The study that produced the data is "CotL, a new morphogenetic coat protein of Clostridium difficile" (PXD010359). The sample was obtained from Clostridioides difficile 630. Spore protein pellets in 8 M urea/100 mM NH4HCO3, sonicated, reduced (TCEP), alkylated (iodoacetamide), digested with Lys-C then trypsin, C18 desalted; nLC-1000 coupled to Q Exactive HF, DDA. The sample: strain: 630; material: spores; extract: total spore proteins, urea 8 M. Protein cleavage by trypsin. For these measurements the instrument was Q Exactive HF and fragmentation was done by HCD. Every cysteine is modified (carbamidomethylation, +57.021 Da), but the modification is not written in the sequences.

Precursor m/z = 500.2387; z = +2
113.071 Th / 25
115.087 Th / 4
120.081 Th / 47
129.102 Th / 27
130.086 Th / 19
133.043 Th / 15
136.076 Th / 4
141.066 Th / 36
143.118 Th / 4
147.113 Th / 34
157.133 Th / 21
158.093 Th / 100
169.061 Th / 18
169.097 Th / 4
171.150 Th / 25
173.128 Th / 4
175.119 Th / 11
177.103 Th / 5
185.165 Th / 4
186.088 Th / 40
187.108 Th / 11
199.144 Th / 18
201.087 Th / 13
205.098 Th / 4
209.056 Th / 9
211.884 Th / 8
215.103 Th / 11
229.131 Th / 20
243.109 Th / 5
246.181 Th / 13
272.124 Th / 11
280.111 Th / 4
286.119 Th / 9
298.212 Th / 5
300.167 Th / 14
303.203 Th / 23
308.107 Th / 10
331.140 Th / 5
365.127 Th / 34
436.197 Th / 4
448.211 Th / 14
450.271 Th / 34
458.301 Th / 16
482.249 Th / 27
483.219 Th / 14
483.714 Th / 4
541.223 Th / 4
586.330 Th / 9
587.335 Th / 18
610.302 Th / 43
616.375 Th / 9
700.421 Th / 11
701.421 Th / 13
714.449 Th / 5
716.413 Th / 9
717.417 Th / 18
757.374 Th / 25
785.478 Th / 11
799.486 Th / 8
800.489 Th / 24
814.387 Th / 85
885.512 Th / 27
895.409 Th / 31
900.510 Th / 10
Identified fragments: y1 +K at 147.113, y2 +V at 246.181, y3 +G at 303.203, y4 +F at 450.271, y5 +C at 610.302, y6 +F at 757.374, y7 +G at 814.387, b2 +NA at 186.088, b3 +G at 243.109, y1-H2O at 129.102, y1-NH3 at 130.086, b2-NH3 at 169.061, a2 at 158.093, int. GF-CO at 177.103, int. GF at 205.098, int. FC-CO at 280.111, int. FC at 308.107, int. GFC at 365.127, imm. F at 120.081, imm. C(cam) at 133.043
Top candidate: NAGFCFGVK
Certainty: 0.99
Next best: none
Chemical formula: C45H66N12O12S | Calculated mass: 998.4644 Da | Matched intensity: 51% | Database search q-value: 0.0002 | Protein: 4-hydroxy-3-methylbut-2-enyl diphosphate reductase (ispH, Q187C6) | Taxon: Clostridioides difficile | Residues whose order the peaks leave open: N1-A2